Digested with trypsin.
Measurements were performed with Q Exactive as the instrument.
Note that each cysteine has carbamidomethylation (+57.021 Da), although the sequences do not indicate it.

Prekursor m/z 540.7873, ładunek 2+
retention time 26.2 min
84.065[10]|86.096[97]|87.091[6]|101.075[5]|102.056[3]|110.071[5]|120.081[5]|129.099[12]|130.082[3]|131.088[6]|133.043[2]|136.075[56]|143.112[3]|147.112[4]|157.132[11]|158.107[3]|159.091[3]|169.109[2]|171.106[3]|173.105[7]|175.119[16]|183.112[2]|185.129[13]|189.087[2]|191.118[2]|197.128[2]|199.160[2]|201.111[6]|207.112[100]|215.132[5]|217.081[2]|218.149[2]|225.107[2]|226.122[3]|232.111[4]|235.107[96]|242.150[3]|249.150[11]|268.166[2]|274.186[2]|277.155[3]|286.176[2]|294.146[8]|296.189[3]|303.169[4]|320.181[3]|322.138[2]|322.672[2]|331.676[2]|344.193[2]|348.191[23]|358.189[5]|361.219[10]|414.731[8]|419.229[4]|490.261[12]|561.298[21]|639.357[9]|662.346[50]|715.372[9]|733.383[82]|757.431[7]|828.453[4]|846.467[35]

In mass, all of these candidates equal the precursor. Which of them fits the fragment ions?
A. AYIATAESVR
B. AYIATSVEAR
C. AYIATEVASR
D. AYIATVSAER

Answer: A

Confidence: 99%
Peaks accounted for: y1 175.12, y2 274.19, y3 361.22, y4 490.26, y5 561.30, y6 662.35, y6(2+) 331.68, y7 733.38, y8 846.47, b2 235.11, b3 348.19, b4 419.23, y3-NH3 344.19, y6-H2O(2+) 322.67, y7-H2O 715.37, y7-H2O(2+) 358.19, y8-H2O 828.45, y8-H2O(2+) 414.73, a2 207.11, int. IA-CO 157.13, int. IA 185.13, int. ES-CO 189.09, int. ES 217.08, int. IAT-H2O 268.17, int. YI 277.16, int. IAT 286.18, imm. L/I 86.10, imm. E 102.06, imm. Y 136.08